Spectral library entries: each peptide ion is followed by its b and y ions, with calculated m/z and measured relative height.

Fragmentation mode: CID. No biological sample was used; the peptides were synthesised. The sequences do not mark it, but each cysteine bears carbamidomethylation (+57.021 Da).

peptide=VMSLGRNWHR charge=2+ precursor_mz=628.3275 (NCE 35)
231.12[600] b2
312.18[700] y2
318.15[600] b3
384.70[300] y5^2
413.21[400] y6^2
431.23[100] b4
469.76[600] y7^2
488.25[100] b5
498.26[1100] y3
513.27[800] y8^2
541.27[1300] b9^2
578.79[600] y9^2
612.30[1999] y4
644.35[900] b6
758.40[1100] b7
768.40[100] y5
825.42[200] y6
944.48[1500] b8
1025.54[200] y8
1081.54[9999] b9

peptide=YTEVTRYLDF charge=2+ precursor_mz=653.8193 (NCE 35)
265.12[1300] b2
281.11[3501] y2
375.69[1300] b6^2
394.16[1400] b3
457.24[300] y7^2
493.23[1400] b4
513.77[800] b8^2
521.76[900] y8^2
557.26[3300] y4
571.28[9999] b9^2
572.29[3899] y9^2
594.28[600] b5
713.36[1300] y5
750.38[2300] b6
814.41[4199] y6
913.44[3200] b7
1026.53[6899] b8
1042.52[3200] y8
1141.55[1800] b9
1143.57[400] y9

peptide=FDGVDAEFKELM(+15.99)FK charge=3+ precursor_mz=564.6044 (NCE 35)
263.10[1100] b2
320.12[100] b3
419.19[100] b4
479.76[600] y7^2
534.22[100] b5
579.80[600] y9^2
605.26[100] b6
637.31[3899] y10^2
683.34[400] y5
686.84[200] y11^2
715.36[9999] y12^2
773.35[2800] b13^2

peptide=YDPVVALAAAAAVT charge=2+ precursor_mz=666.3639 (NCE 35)
219.13[100] y2
279.10[300] b2
290.17[200] y3
361.21[300] y4
432.25[900] y5
475.22[600] b4
503.28[1999] y6
574.29[7797] b5
645.32[3701] b6
687.40[3000] y8
758.44[9999] y9
829.45[3501] b8
857.51[900] y10
900.48[2099] b9
971.52[1300] b10
1042.56[1000] b11
1053.63[100] y12
1113.59[1600] b12
1212.66[900] b13

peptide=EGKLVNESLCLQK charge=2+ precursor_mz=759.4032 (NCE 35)
315.17[714] b3
388.26[714] y3
428.25[1428] b4
527.32[1786] b5
548.29[2142] y4
641.36[357] b6
661.37[1071] y5
666.37[2856] y11^2
686.35[357] b12^2
694.88[3571] y12^2
748.40[2142] y6
877.44[2142] y7
970.52[714] b9
991.49[9999] y8
1090.56[5712] y9
1203.64[3571] y10
1243.64[714] b11
1371.69[1071] b12

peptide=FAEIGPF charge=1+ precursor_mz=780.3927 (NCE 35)
263.14[3999] y2
320.16[3200] y3
348.16[3200] b3
433.24[8197] y4
461.24[6201] b4
518.26[9999] b5
562.29[3300] y5
615.31[6201] b6
633.32[3100] y6

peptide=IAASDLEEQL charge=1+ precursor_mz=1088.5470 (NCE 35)
458.22[400] b5
518.25[100] y4
571.31[700] b6
631.33[600] y5
700.35[2900] b7
746.36[300] y6
829.39[3999] b8
833.39[500] y7
904.43[1400] y8
957.45[9999] b9
975.46[200] y9

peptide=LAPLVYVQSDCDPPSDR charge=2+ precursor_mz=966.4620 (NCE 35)
290.15[100] y2
395.27[200] b4
474.23[500] y4
494.33[1000] b5
571.28[9999] y5
657.40[1100] b6
686.31[700] y6
756.47[1800] b7
825.88[200] y14^2
846.34[900] y7
874.40[7402] y15^2
884.52[1500] b8
909.92[300] y16^2
1048.40[2199] y9
1086.58[500] b10
1176.46[1999] y10
1246.61[3000] b11
1275.53[1700] y11
1361.64[6098] b12
1438.59[2500] y12
1458.69[300] b13
1537.66[800] y13
1555.75[100] b14
1642.78[300] b15
1757.81[300] b16